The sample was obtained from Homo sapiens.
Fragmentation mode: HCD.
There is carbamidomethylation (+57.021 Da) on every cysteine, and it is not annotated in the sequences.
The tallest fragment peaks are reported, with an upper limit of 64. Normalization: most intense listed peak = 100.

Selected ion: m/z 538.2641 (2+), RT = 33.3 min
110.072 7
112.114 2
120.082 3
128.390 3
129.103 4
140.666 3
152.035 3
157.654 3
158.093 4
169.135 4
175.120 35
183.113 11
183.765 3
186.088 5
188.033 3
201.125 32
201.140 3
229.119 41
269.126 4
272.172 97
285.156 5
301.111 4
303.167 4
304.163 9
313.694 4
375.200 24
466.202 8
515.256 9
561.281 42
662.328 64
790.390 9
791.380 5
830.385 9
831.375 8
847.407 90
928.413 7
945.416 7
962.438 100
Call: IDGQTWAER
Estimated confidence: confident, 99%
Modified residues: none
Elemental formula: C46H70N14O16
Protein's organism: Homo sapiens
Precursor neutral mass: 1074.514 Da
Residues whose order the peaks leave open: none
Ion assignments: 962.438 y8, 847.407 y7, 662.328 y5, 561.281 y4, 229.119 b2, 175.120 y1, 201.125 a2, 375.200 y3, 304.163 y2, 790.390 y6, 830.385 y7-NH3, 945.416 y8-NH3, 186.088 internal GQ, 158.093 y1-NH3